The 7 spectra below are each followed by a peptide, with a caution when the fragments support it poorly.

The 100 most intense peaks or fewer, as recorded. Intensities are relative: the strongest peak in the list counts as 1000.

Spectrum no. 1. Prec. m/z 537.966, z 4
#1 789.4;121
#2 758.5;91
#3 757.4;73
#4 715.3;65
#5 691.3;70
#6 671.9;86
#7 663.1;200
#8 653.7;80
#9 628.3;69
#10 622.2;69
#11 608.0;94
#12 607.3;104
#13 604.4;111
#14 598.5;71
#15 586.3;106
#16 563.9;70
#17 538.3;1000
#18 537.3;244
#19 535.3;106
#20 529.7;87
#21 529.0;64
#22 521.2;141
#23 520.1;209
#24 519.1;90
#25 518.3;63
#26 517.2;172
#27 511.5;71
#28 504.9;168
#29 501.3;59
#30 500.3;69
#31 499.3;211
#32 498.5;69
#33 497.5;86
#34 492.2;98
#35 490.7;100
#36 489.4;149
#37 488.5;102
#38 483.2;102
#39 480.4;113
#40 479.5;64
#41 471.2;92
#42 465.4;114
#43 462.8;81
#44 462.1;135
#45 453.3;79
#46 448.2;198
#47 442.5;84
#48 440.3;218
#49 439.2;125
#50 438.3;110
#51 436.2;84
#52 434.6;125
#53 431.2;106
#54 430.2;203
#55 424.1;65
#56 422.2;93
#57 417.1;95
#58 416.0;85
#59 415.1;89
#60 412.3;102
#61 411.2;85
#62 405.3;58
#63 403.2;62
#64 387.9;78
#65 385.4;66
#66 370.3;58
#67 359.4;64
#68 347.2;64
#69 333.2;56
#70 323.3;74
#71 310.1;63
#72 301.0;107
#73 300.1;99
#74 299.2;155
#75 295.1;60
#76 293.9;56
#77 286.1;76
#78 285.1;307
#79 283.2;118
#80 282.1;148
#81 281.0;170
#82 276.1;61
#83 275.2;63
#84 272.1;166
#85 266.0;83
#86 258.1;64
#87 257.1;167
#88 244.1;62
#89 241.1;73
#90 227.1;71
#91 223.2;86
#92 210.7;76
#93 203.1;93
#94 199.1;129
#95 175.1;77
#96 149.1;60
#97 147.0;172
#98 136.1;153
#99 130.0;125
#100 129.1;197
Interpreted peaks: 147.0 -> y1 +K | 275.2 -> y2 +K | 412.3 -> y3 +H | 285.1 -> b2 +HF | 448.2 -> b3 +Y | 535.3 -> b4 +S | 622.2 -> b5 +S | 257.1 -> a2 or y2-H2O | 136.1 -> imm. Y
Interpretation: HFYSSSESEEEEES(+79.97)HKK (confidence 60%); alternatively HFYSSSES(+79.97)EEEEESHKK (confidence 35%)
The site of the modification is ambiguous.
Protein match: SH3-containing GRB2-like protein 3-interacting protein 1 (Sgip1, Q8VD37) | Protein positions: 100-116

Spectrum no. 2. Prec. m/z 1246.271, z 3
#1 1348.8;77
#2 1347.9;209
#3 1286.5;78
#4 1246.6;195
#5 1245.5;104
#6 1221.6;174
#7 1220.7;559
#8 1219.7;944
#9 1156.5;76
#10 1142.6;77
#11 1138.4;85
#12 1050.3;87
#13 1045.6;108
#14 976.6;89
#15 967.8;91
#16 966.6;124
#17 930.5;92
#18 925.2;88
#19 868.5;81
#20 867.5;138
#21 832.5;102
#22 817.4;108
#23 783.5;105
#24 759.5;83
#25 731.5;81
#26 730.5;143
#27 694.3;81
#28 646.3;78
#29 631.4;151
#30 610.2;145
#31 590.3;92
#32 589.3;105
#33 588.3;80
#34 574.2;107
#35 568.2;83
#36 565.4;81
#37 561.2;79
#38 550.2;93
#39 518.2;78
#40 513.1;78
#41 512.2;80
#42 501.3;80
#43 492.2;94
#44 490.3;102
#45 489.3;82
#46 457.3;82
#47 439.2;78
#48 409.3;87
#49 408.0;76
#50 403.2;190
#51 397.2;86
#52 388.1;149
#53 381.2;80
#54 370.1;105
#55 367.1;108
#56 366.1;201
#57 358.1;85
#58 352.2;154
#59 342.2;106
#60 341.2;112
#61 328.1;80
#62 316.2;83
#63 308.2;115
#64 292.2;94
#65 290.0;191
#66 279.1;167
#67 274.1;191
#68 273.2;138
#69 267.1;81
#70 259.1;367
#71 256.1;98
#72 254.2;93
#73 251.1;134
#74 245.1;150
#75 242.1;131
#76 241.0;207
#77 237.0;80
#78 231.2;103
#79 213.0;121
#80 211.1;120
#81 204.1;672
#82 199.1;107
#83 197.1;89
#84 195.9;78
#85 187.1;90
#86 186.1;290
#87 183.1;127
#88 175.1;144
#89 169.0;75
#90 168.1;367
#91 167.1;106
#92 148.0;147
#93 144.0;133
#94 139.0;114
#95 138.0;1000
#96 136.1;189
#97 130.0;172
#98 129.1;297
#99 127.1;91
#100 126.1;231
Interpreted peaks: no assignments
Interpretation: no confident match

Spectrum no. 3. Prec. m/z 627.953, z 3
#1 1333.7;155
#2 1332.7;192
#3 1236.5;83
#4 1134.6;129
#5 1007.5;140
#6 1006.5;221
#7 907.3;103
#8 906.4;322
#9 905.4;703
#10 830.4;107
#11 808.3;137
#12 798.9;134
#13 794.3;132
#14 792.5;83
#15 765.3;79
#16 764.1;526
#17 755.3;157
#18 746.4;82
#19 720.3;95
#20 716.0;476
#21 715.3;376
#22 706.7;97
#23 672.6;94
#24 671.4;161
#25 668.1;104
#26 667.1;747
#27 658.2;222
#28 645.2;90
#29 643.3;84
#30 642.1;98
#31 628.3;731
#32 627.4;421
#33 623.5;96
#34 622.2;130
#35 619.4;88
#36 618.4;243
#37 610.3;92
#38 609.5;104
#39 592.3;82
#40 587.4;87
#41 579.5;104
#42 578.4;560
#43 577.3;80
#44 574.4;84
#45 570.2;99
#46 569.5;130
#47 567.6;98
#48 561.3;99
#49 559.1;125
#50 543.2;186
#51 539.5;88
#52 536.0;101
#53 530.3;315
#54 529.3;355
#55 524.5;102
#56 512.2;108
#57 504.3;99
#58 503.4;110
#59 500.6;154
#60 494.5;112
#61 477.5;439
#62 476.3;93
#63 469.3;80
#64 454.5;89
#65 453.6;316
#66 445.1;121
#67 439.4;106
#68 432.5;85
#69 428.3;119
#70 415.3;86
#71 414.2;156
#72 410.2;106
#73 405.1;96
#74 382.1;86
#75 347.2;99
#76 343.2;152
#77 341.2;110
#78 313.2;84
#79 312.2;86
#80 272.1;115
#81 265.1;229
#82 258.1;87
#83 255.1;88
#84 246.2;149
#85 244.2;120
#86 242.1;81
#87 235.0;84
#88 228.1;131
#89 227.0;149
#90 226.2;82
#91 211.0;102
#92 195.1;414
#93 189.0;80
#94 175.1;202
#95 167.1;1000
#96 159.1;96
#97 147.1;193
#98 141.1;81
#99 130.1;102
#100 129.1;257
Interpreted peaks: 175.1 -> y1 +R | 272.1 -> y2 +P | 343.2 -> y3 +A | 414.2 -> y4 +A | 543.2 -> y5 +E | 671.4 -> y6 +Q | 808.3 -> y7 +H | 905.4 -> y8 +P | 453.6 -> y8++ | 1006.5 -> y9 +T | 1134.6 -> y10 +Q | 618.4 -> y11++ +T | 1332.7 -> y12 +P | 667.1 -> y12++ | 715.3 -> y13++ +P | 477.5 -> y13+++ | 189.0 -> b2 +TS | 255.1 -> y2-NH3 | 720.3 -> a7 | 622.2 -> parent-H2O+++ | 906.4 -> y8 13C | 1007.5 -> y9 13C | 1333.7 -> y12 13C
Interpretation: TSPS(+79.97)PPTQTPHQEAAPR (confidence 85%); alternatively TS(+79.97)PSPPTQTPHQEAAPR (confidence 10%)
The site of the modification is ambiguous.
Modifications: phosphorylation on S4 | Share of listed intensity explained: 31% | Protein match: Anion exchange protein 2 (Slc4a2, P13808) | Protein positions: 169-185

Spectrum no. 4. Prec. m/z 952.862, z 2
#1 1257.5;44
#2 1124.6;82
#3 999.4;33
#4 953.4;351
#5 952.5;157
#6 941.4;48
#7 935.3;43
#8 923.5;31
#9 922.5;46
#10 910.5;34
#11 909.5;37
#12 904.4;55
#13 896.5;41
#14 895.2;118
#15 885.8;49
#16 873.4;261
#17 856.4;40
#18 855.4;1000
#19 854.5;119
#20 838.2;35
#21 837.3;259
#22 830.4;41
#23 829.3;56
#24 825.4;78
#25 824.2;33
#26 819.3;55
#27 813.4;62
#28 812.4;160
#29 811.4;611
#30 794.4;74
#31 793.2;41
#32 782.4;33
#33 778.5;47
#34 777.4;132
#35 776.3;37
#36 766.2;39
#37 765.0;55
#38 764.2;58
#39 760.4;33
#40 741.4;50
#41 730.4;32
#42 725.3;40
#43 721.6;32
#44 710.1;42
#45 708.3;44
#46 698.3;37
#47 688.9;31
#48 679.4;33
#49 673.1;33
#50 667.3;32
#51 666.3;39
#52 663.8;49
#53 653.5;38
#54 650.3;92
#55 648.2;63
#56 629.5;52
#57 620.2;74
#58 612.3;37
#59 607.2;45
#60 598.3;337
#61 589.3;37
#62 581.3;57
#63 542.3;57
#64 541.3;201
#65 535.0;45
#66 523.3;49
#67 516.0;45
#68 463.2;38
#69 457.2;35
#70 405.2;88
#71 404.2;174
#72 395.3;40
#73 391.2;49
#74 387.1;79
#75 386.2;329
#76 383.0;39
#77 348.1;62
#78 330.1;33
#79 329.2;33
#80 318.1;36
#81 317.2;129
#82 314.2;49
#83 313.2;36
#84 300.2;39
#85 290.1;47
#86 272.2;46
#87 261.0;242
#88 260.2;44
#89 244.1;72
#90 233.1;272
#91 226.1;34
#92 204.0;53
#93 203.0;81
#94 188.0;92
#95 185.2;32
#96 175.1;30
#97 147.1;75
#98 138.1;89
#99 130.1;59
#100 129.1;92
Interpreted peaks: 147.1 -> y1 +K | 260.2 -> y2 +L | 317.2 -> y3 +G | 404.2 -> y4 +S | 541.3 -> y5 +H | 261.0 -> b2 +ME | 348.1 -> b3 +S | 463.2 -> b4 +D | 129.1 -> y1-H2O | 300.2 -> y3-NH3 | 386.2 -> y4-H2O | 523.3 -> y5-H2O | 725.3 -> y7-H3PO4 | 1257.5 -> y12-H3PO4 | 233.1 -> a2 | 542.3 -> y5 13C
Interpretation: MESDSDSDKSS(+79.97)DHSGLK (confidence 40%); alternatively MESDSDSDKS(+79.97)SDHSGLK (confidence 30%); alternatively MESDSDS(+79.97)DKSSDHSGLK (confidence 25%); alternatively MESDS(+79.97)DSDKSSDHSGLK (confidence 5%)
The site of the modification is ambiguous.
Protein match: Hepatoma-derived growth factor-related protein 2 (Hdgfl2, Q3UMU9) | Protein positions: 140-156

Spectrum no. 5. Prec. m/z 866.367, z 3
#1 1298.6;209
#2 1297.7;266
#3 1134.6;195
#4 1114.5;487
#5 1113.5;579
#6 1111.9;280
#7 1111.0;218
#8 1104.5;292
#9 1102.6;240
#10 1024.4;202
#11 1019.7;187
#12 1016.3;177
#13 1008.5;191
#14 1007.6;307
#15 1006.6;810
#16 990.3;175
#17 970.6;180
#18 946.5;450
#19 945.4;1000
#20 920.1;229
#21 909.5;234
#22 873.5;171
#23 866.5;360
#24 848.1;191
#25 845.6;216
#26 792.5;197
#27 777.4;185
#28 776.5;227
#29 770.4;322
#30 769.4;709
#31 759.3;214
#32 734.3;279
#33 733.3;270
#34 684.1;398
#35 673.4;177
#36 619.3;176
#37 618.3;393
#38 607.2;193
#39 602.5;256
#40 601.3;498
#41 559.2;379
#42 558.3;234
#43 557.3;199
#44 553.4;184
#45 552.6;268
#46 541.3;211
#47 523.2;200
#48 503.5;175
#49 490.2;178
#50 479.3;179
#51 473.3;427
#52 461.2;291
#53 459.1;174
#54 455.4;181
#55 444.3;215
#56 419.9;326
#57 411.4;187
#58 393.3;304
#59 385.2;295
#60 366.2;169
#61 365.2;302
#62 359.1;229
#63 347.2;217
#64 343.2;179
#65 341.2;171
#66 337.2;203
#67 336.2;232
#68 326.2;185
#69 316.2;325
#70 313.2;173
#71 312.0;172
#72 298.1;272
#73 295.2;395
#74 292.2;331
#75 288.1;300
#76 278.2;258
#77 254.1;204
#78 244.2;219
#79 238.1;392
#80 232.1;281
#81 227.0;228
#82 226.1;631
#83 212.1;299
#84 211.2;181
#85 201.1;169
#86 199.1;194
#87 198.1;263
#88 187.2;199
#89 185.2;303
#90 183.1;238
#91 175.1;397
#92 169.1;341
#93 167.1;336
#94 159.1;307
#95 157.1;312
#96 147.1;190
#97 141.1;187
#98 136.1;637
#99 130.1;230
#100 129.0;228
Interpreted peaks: 175.1 -> y1 +R | 232.1 -> y2 +G | 490.2 -> y4 +EE | 618.3 -> y5 +Q | 733.3 -> y6 +D | 945.4 -> y8 +PD | 473.3 -> y8++ | 1016.3 -> y9 +A | 1113.5 -> y10 +P | 557.3 -> y10++ | 845.6 -> y15++ | 316.2 -> b2 +EW | 479.3 -> b3 +Y | 607.2 -> b4 +Q | 157.1 -> y1-H2O | 343.2 -> y3-H2O | 684.1 -> y13-H3PO4++ | 298.1 -> b2-H2O | 1134.6 -> b20-H3PO4++ | 288.1 -> a2 | 136.1 -> imm. Y | 159.1 -> imm. W | 619.3 -> y5 13C | 946.5 -> y8 13C | 1114.5 -> y10 13C
Interpretation: EWYQSTIPQSPS(+79.97)PAPDDQEEGR (confidence 40%); alternatively EWYQSTIPQS(+79.97)PSPAPDDQEEGR (confidence 35%); alternatively EWYQS(+79.97)TIPQSPSPAPDDQEEGR (confidence 10%); alternatively EWYQST(+79.97)IPQSPSPAPDDQEEGR (confidence 10%)
The site of the modification is ambiguous.
Protein match: 3',5'-cyclic-AMP phosphodiesterase 4D (Pde4d, Q01063) | Protein positions: 645-666

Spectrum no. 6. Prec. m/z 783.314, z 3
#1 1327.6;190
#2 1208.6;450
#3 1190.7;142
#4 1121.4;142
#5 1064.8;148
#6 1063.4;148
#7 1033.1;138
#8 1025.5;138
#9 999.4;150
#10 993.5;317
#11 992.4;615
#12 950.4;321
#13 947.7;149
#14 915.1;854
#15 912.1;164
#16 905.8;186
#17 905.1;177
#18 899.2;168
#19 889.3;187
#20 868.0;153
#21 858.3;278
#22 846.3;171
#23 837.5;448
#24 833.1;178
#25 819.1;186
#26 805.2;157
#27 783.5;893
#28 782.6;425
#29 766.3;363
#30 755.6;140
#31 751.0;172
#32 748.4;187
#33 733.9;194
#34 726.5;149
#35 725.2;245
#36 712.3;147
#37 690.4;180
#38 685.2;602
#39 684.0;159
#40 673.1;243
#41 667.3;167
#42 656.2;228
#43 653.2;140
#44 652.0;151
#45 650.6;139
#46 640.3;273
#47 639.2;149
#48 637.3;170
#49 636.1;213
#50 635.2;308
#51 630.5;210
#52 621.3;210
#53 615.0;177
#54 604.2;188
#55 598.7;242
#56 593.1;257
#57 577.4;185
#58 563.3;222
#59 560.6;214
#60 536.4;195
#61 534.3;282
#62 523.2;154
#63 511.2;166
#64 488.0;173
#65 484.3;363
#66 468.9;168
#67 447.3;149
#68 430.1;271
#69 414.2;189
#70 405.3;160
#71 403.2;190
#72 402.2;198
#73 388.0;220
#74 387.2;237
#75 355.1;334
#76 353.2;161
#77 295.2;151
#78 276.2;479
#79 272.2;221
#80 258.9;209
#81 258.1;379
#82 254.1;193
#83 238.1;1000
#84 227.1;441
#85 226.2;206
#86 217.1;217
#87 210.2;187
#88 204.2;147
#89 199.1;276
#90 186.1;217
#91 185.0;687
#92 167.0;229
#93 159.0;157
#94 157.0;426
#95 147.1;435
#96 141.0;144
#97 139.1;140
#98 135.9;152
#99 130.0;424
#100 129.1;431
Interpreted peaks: 147.1 -> y1 +K | 276.2 -> y2 +E | 405.3 -> y3 +E | 534.3 -> y4 +E | 635.2 -> y5 +T | 766.3 -> y6 +M | 992.4 -> y8 +PE | 1121.4 -> y9 +E | 1208.6 -> y10 +S | 915.1 -> y15++ | 950.4 -> y16++ +A | 999.4 -> y17++ +P | 185.0 -> b2 +SP | 129.1 -> y1-H2O | 387.2 -> y3-H2O | 167.0 -> b2-H2O | 254.1 -> b3-H3PO4 | 157.0 -> a2 | 846.3 -> a8 | 751.0 -> parent-H3PO4+++ | 993.5 -> y8 13C
Interpretation: SPS(+79.97)PAPQEEHSEPEMTEEEK (confidence 95%); alternatively S(+79.97)PSPAPQEEHSEPEMTEEEK (confidence 5%)
The site of the modification is ambiguous.
Modifications: phosphorylation on S3 | Share of listed intensity explained: 29% | Protein match: Arginine/serine-rich protein PNISR (Pnisr, A2AJT4) | Protein positions: 311-330

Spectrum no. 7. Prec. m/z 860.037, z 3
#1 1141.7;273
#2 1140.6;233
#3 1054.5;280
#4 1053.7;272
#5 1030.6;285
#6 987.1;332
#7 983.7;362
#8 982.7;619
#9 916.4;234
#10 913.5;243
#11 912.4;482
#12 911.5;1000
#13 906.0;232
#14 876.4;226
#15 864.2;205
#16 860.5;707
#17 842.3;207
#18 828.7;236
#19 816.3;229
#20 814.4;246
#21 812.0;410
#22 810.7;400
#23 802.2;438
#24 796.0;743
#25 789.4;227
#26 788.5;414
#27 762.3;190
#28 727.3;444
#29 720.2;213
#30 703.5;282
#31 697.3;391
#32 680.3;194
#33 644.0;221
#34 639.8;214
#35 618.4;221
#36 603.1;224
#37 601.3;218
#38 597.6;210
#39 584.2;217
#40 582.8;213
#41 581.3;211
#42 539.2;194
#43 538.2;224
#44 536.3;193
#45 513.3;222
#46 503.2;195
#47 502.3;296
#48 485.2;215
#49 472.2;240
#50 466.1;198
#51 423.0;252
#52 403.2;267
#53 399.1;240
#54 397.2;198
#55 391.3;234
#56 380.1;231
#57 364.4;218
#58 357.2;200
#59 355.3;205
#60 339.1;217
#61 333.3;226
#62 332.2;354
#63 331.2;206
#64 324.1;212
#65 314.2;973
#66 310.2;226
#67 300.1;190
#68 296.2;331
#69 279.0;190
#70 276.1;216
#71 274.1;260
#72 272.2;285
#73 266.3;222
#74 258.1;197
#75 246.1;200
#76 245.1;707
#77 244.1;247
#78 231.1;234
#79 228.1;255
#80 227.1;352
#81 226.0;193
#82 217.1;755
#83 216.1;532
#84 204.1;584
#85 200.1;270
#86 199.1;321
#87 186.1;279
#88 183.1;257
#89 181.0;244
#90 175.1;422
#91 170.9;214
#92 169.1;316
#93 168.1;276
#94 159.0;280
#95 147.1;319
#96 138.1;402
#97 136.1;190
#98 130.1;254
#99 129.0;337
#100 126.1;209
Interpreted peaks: 175.1 -> y1 +R | 274.1 -> y2 +V | 502.3 -> y4 +VE | 727.3 -> y6 +PQ | 814.4 -> y7 +S | 911.5 -> y8 +P | 982.7 -> y9 +A | 1053.7 -> y10 +A | 1140.6 -> y11 +S | 796.0 -> y15++ | 697.3 -> y19+++ | 245.1 -> b2 +DE | 332.2 -> b3 +S | 227.1 -> b2-H2O | 217.1 -> a2 | 403.2 -> b4 or y3 | 912.4 -> y8 13C | 983.7 -> y9 13C
Interpretation: DESASETST(+79.97)PSEHSAAPSPQVEVR (confidence 55%); alternatively DESASETS(+79.97)TPSEHSAAPSPQVEVR (confidence 15%); alternatively DESAS(+79.97)ETSTPSEHSAAPSPQVEVR (confidence 15%); alternatively DESASET(+79.97)STPSEHSAAPSPQVEVR (confidence 10%)
The site of the modification is ambiguous.
Protein match: Unconventional myosin-XVIIIa (Myo18a, Q9JMH9) | Protein positions: 147-170

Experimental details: The sample was obtained from Mus musculus. The instrument used was Orbitrap Fusion Lumos. The fragment scans are low resolution (about ±0.5 m/z).